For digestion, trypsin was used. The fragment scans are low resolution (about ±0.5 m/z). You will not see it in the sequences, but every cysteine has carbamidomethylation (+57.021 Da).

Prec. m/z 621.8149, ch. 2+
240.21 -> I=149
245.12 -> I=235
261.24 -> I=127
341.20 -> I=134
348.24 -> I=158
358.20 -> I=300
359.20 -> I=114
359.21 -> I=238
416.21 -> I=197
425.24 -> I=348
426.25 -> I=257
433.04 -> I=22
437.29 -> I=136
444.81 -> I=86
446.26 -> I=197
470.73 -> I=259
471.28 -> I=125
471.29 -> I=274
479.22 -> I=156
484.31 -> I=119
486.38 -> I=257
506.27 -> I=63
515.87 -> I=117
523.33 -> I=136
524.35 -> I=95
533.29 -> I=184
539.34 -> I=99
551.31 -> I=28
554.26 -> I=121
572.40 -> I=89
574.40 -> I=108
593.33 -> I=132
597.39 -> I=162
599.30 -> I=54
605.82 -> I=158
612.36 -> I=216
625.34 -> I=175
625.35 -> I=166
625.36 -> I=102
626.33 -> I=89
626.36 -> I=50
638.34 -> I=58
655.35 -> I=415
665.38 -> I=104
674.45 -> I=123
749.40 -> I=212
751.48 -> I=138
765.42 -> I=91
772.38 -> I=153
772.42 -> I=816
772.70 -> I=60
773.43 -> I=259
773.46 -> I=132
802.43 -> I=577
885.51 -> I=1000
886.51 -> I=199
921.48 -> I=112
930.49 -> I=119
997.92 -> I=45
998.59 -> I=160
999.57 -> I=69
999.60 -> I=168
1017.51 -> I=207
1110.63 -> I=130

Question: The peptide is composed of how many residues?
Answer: 10 amino acid residues.

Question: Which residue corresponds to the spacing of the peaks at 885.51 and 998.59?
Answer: The two peaks differ by 113.08; this matches leucine or isoleucine (L/I), residue mass 113.08.

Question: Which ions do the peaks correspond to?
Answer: y3 +YDK at 425.24 | y5 +SL at 625.34 | y6 +F at 772.42 | y7 +L at 885.51 | y8 +L at 998.59 | b2 +DE at 245.12 | b3 +L at 358.20 | b4 +L at 471.29 | y9-NH3 at 1110.63 | y7 13C at 886.51 | y8 13C at 999.57

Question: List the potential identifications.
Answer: DELLFSLYDK (confidence 0.99)

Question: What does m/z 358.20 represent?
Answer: The ion at m/z 358.20 is b3, corresponding to the first 3 residues (DEL), charge 1+.